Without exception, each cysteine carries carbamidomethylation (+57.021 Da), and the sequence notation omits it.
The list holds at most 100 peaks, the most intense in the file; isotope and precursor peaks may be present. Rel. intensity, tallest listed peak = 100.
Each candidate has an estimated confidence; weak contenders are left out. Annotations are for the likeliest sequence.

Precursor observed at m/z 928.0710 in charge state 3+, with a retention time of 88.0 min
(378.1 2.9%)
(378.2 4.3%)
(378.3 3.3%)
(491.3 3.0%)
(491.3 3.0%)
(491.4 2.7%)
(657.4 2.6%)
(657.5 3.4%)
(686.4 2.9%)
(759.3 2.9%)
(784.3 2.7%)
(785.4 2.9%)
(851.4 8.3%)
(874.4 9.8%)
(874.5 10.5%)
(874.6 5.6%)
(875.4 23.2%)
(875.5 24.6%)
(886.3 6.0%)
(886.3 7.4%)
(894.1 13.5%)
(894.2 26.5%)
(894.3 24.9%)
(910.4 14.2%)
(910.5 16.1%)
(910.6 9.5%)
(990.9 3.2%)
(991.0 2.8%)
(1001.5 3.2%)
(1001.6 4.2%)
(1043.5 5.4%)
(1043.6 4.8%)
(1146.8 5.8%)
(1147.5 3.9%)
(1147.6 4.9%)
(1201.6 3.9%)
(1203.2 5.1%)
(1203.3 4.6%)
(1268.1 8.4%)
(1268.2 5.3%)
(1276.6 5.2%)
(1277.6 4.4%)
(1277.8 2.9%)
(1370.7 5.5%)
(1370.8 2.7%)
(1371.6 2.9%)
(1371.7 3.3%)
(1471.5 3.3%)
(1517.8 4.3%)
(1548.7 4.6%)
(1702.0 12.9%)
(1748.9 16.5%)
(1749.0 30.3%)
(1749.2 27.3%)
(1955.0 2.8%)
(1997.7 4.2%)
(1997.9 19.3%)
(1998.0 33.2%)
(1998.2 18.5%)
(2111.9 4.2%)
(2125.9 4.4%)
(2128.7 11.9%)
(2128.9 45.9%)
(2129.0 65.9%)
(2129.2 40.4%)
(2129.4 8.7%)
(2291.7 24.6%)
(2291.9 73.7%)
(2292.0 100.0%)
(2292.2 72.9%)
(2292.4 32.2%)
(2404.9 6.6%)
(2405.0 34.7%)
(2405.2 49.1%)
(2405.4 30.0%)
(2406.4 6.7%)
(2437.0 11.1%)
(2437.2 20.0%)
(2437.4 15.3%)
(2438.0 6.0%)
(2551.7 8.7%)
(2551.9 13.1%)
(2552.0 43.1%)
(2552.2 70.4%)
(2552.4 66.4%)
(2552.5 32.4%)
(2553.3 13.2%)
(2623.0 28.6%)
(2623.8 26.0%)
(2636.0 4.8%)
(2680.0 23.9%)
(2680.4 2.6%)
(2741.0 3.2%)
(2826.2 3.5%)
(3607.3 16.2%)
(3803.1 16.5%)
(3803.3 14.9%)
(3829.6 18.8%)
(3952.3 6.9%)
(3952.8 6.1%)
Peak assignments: 657.5 y5, 1043.5 y8 +EEQ, 1370.7 y11 +PTE, 1517.8 y12 +F, 2129.0 y17, 2292.0 y18 +Y, 1146.8 y18 2+, 2405.2 y19 +L, 1203.2 y19 2+, 2552.2 y20 +F, 1276.6 y20 2+, 851.4 y20 3+, 378.2 b3 +TEF, 491.3 b4 +L, 2125.9 b17, 1201.6 b19 2+ +FE, 2636.0 b21 +AY, 1997.9 y16 or b16
Plausible peptides:
* TEFLYMNNDHFPTEEEQFEAYK: very strong, 99%
Chemical formula: C126H172N28O42S
Calculated mass: 2781.1905 Da
Bond coverage: 10 of 21
Residues the ladder does not order: T1-E2, M6-H10, P12-E14, E15-Q17, F18-E19, A20-Y21

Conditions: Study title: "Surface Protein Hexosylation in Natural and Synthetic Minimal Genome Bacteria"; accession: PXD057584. The study's record names Mycoplasmoides genitalium G37 and Mycoplasma mycoides subsp. capri str. GM12. Sample conditions: strain: JCVI-Syn3A; material: membrane-enriched cell fraction; genotype: synthetic minimal genome; medium: SP4 medium with 3 mg/mL maltose; time: stationary phase; extract: trypsin/Lys-C digest, C18 cleanup. Proteins were digested with trypsin. Spectra from LTQ Orbitrap Velos Pro. Low-resolution MS/MS; allow 0.5 m/z on fragment masses.